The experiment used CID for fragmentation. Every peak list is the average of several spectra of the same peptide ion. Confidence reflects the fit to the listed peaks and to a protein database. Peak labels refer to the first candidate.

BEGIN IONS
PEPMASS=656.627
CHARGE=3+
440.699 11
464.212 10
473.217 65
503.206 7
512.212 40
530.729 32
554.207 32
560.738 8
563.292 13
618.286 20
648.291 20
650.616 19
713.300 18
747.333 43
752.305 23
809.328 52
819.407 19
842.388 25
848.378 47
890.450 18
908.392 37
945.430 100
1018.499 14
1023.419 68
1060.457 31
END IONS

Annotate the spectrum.
618.286 y4, 747.333 y5 +E, 848.378 y6 +T, 945.430 y7 +P, 473.217 y7++, 1060.457 y8 +D, 530.729 y8++, 554.207 b5, 752.305 b7 +PT, 809.328 b8 +G, 908.392 b9 +V, 1023.419 b10 +D, 512.212 b10++, 560.738 b11++ +P, 464.212 y7-H2O++, 503.206 b10-H2O++, 650.616 precursor-H2O+++

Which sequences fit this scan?
AC[+57.0215]AHNPTGVDPTEEQWR
Reliability: 0.99

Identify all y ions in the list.
y4, y5, y6, y7 and y8.

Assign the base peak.
Assignment for m/z 945.430: y7, i.e. the last 7 residues (PTEEQWR), charge 1+.

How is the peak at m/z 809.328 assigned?
At m/z 809.328: b8, corresponding to the first 8 residues (ACAHNPTG), charge 1+.